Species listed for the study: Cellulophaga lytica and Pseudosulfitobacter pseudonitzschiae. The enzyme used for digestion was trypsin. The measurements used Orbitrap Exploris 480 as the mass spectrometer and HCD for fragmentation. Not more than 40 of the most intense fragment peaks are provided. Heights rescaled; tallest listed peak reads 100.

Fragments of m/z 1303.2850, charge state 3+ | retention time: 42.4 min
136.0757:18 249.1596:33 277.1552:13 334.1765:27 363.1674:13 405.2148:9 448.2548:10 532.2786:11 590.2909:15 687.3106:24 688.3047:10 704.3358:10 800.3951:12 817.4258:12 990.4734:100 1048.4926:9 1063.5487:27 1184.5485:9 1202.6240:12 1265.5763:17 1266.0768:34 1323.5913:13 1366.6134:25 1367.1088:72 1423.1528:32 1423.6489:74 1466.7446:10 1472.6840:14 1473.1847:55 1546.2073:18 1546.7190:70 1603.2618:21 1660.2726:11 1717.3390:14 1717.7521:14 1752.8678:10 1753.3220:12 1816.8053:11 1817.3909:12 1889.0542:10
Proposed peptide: IYGAANNLFVISDYSGQDPENFNSIDNNFYPRPR
ID confidence: very likely, 90%
Other contenders: none found
Monoisotopic mass: 3906.8238 Da
Mass error: +2.4 ppm
Bonds covered: 12 of 33
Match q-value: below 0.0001
Source protein: TonB-dependent receptor plug (Celly_2429, F0RHI0)
Residues: 984-1017
Order not shown by the fragments: I1-Y2, A5-N6, S12-D13, Y14-D18, P19-D26, N27-R34
Interpreted peaks:
136.0757  imm. Y
249.1596  a2
277.1552  b2
334.1765  b3
363.1674  int. YGAA
405.2148  b4
532.2786  y8(2+)
590.2909  b6
687.3106  b7-NH3
704.3358  b7
800.3951  b8-NH3
817.4258  b8
990.4734  y16(2+)
1063.5487  b10
1265.5763  y21(2+)
1266.0768  y21(2+) 13C
1366.6134  y23(2+)
1367.1088  y23(2+) 13C
1423.1528  y24(2+)
1423.6489  y24(2+) 13C
1472.6840  y25(2+)
1546.2073  y26(2+)